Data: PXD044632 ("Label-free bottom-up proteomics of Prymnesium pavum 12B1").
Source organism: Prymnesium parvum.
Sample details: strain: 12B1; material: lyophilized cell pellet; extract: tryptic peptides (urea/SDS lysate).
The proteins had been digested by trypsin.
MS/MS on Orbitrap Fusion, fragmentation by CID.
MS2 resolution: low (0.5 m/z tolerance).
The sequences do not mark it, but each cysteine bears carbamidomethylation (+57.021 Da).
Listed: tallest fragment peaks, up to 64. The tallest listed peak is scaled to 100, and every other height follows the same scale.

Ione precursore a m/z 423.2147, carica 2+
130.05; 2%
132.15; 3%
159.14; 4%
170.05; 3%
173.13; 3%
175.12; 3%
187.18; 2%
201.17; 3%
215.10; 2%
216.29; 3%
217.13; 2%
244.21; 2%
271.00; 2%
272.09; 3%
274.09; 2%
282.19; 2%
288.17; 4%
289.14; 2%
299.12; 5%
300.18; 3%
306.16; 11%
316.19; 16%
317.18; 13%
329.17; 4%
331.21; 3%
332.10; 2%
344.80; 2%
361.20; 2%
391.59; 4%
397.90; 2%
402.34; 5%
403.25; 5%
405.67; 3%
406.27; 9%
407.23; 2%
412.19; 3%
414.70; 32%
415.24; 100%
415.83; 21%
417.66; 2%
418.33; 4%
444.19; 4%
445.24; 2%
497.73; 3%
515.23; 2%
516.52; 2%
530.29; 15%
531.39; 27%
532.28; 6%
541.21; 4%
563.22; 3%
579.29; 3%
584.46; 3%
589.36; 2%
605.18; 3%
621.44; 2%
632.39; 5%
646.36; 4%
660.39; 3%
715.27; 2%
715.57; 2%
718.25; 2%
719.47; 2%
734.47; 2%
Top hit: WEQAGVR
Reliability: very likely
PTMs: none
Monoisotopic mass: 844.4192 Da
Matched intensity: 21%
Backbone bonds with an ion: 4 of 6
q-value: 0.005
Precursor neutral mass: 844.415 Da
Peak assignments: y1+ (175.12); y3+ (331.21); y4+ (402.34); y5+ (530.29); b2+ (316.19); b3+ (444.19); a2+ (288.17); precursor-H2O++ (414.70); b3+ M+1 (445.24)